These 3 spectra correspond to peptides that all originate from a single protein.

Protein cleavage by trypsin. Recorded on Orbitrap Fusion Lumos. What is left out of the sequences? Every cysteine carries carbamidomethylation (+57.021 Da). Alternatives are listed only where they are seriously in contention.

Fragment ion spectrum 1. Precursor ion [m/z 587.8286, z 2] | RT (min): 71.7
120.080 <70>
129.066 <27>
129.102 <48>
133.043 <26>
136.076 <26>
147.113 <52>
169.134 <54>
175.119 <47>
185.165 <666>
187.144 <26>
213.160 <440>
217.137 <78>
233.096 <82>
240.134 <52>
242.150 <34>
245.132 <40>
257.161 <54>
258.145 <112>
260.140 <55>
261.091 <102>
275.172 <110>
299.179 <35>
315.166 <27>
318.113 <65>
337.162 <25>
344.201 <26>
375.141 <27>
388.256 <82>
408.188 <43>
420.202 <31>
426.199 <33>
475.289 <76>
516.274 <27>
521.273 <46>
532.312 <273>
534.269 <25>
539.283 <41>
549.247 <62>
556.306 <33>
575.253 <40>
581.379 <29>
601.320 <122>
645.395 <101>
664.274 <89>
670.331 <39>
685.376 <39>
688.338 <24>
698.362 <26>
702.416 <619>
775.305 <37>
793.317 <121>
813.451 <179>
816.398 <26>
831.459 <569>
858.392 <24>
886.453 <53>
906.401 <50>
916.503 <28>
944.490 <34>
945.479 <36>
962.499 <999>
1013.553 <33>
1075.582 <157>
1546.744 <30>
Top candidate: VLMEGLGSLQK
Reliability: 0.99
Identified fragments:
120.080 <70> ?
129.066 <27> ?
129.102 <48> y1-H2O+
133.043 <26> ?
136.076 <26> ?
147.113 <52> y1+
169.134 <54> ?
175.119 <47> ?
185.165 <666> a2+
187.144 <26> ?
213.160 <440> b2+
217.137 <78> LM-CO internal
233.096 <82> ME-CO internal
240.134 <52> ?
242.150 <34> LQ internal
245.132 <40> LM internal
257.161 <54> y2-H2O+
258.145 <112> y2-NH3+
260.140 <55> ?
261.091 <102> ME internal
275.172 <110> y2+
299.179 <35> ?
315.166 <27> GLGS internal
318.113 <65> MEG internal
337.162 <25> ?
344.201 <26> b3+
375.141 <27> ?
388.256 <82> y3+
408.188 <43> ?
420.202 <31> ?
426.199 <33> ?
475.289 <76> y4+
516.274 <27> ?
521.273 <46> ?
532.312 <273> y5+
534.269 <25> ?
539.283 <41> ?
549.247 <62> ?
556.306 <33> ?
575.253 <40> ?
581.379 <29> ?
601.320 <122> ?
645.395 <101> y6+
664.274 <89> ?
670.331 <39> ?
685.376 <39> ?
688.338 <24> ?
698.362 <26> ?
702.416 <619> y7+
775.305 <37> ?
793.317 <121> ?
813.451 <179> y8-H2O+
816.398 <26> ?
831.459 <569> y8+
858.392 <24> ?
886.453 <53> ?
906.401 <50> ?
916.503 <28> ?
944.490 <34> y9-H2O+
945.479 <36> y9-NH3+
962.499 <999> y9+
1013.553 <33> ?
1075.582 <157> y10+
1546.744 <30> ?

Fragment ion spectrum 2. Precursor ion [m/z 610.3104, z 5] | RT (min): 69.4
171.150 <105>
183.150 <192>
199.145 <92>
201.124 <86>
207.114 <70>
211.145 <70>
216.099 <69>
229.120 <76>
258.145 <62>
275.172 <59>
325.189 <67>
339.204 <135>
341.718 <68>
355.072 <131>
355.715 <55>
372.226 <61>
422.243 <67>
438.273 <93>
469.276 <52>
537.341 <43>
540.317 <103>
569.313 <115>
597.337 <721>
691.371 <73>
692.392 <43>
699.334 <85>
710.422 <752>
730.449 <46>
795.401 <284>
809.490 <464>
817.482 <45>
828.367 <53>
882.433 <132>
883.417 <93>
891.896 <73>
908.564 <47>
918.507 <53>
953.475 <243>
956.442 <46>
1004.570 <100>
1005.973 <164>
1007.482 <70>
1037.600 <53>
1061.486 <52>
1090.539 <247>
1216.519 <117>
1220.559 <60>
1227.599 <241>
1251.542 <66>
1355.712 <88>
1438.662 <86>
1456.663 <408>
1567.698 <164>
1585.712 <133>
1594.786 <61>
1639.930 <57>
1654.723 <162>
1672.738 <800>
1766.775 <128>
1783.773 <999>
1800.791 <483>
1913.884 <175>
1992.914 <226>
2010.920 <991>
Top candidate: SGKPVAGIVVEPIQSEGGDHHASPEFFQK
Reliability: 0.99
Identified fragments:
171.150 <105> VV-CO internal
183.150 <192> PI-CO internal
199.145 <92> VV internal
201.124 <86> VE-CO internal
207.114 <70> ?
211.145 <70> PI internal
216.099 <69> QS internal
229.120 <76> VE internal
258.145 <62> y2-NH3+
275.172 <59> y2+
325.189 <67> PVAG internal
339.204 <135> PIQ internal
341.718 <68> ?
355.072 <131> ?
355.715 <55> b8++
372.226 <61> ?
422.243 <67> y3+
438.273 <93> PVAGI internal
469.276 <52> b5+
537.341 <43> PVAGIV internal
540.317 <103> b6+
569.313 <115> y4+
597.337 <721> b7+
691.371 <73> ?
692.392 <43> ?
699.334 <85> ?
710.422 <752> b8+
730.449 <46> ?
795.401 <284> y6+
809.490 <464> b9+
817.482 <45> ?
828.367 <53> y15-NH3++
882.433 <132> y7+
883.417 <93> ?
891.896 <73> y16-H2O++
908.564 <47> b10+
918.507 <53> ?
953.475 <243> y8+
956.442 <46> ?
1004.570 <100> ?
1005.973 <164> y18++
1007.482 <70> ?
1037.600 <53> b11+
1061.486 <52> y19-H2O++
1090.539 <247> y9+
1216.519 <117> ?
1220.559 <60> ?
1227.599 <241> y10+
1251.542 <66> ?
1355.712 <88> ?
1438.662 <86> y13-H2O+
1456.663 <408> y13+
1567.698 <164> y14-H2O+
1585.712 <133> y14+
1594.786 <61> ?
1639.930 <57> ?
1654.723 <162> y15-H2O+
1672.738 <800> y15+
1766.775 <128> ?
1783.773 <999> y16-NH3+
1800.791 <483> y16+
1913.884 <175> y17+
1992.914 <226> y18-H2O+
2010.920 <991> y18+

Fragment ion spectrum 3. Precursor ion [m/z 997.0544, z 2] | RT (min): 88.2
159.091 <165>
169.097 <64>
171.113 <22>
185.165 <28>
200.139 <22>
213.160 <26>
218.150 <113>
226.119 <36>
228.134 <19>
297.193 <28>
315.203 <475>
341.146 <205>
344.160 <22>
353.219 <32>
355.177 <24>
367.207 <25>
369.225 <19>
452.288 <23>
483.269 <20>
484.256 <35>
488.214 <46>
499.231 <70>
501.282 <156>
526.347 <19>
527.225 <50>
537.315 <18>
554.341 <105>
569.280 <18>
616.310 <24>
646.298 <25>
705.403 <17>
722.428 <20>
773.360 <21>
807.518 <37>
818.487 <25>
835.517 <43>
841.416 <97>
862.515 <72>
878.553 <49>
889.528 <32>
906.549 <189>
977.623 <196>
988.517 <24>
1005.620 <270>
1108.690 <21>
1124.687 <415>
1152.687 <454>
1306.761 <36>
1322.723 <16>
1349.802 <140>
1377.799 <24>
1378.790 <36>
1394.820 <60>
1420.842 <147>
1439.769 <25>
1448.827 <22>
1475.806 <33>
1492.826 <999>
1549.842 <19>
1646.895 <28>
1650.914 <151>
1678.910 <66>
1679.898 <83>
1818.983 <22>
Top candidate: AVLNRPALAVFPGADWPAK
Reliability: 0.99
Identified fragments:
159.091 <165> W immonium
169.097 <64> PA internal
171.113 <22> b2+
185.165 <28> VL-CO internal
200.139 <22> y2-H2O+
213.160 <26> VL internal
218.150 <113> y2+
226.119 <36> PGA internal
228.134 <19> LN internal
297.193 <28> y3-H2O+
315.203 <475> y3+
341.146 <205> PGAD internal
344.160 <22> ?
353.219 <32> PALA internal
355.177 <24> WPA internal
367.207 <25> ?
369.225 <19> ?
452.288 <23> PALAV internal
483.269 <20> y4-H2O+
484.256 <35> y4-NH3+
488.214 <46> ?
499.231 <70> ?
501.282 <156> y4+
526.347 <19> a5+
527.225 <50> PGADW internal
537.315 <18> b5-NH3+
554.341 <105> b5+
569.280 <18> ?
616.310 <24> y5+
646.298 <25> ?
705.403 <17> b7-NH3+
722.428 <20> b7+
773.360 <21> ?
807.518 <37> a8+
818.487 <25> b8-NH3+
835.517 <43> b8+
841.416 <97> y8+
862.515 <72> ?
878.553 <49> a9+
889.528 <32> b9-NH3+
906.549 <189> b9+
977.623 <196> a10+
988.517 <24> ?
1005.620 <270> b10+
1108.690 <21> ?
1124.687 <415> a11+
1152.687 <454> b11+
1306.761 <36> b13+
1322.723 <16> ?
1349.802 <140> a14+
1377.799 <24> b14+
1378.790 <36> b14+ iso1
1394.820 <60> ?
1420.842 <147> ?
1439.769 <25> y14+
1448.827 <22> ?
1475.806 <33> b15-NH3+
1492.826 <999> b15+
1549.842 <19> ?
1646.895 <28> ?
1650.914 <151> a16+
1678.910 <66> b16+
1679.898 <83> ?
1818.983 <22> ?

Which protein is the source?
(S)-3-amino-2-methylpropionate transaminase (g.39442, A0A1B6FKA1, Cuerna arida).

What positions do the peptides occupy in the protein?
AVLNRPALAVFPGADWPAK (122-140), SGKPVAGIVVEPIQSEGGDHHASPEFFQK (281-309), VLMEGLGSLQK (412-422).

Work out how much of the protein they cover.
59 of the 499 residues, or 12%.